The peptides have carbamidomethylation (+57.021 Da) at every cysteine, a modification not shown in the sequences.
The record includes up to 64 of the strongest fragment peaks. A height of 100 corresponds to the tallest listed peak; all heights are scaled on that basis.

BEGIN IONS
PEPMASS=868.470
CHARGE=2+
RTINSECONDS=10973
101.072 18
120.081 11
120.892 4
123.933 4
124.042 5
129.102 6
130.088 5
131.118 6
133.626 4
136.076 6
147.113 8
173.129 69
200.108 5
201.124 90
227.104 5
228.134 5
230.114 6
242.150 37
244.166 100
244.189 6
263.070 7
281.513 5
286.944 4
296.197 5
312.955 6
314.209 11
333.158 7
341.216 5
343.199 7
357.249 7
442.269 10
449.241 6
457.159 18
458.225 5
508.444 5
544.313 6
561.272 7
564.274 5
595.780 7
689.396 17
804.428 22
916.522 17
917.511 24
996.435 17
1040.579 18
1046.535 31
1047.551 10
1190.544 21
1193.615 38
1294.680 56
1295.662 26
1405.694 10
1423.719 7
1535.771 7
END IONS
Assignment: TVLQTFELDGFQIPK
Match probability: 99%
PTMs: none
Explained intensity: 71%
Backbone bonds with an ion: 11 of 14
Organism: Homo sapiens
Fragment matches:
- 101.072: imm Q
- 120.081: imm F
- 129.102: y1-H2O
- 130.088: y1-NH3
- 147.113: y1
- 173.129: a2
- 201.124: b2
- 230.114: int(QT)
- 242.150: int(LQ)
- 244.166: y2
- 296.197: b3-H2O
- 314.209: b3
- 333.158: int(GFQ)
- 343.199: int(LQT)
- 357.249: y3
- 442.269: b4
- 689.396: y6
- 804.428: y7
- 917.511: y8
- 1046.535: y9
- 1047.551: b9
- 1193.615: y10
- 1294.680: y11
- 1405.694: y12-NH3

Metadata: Species sampled: Homo sapiens. Experimental condition: material: cell line. The protein sample was treated with trypsin for digestion. Ion dissociation was performed by HCD.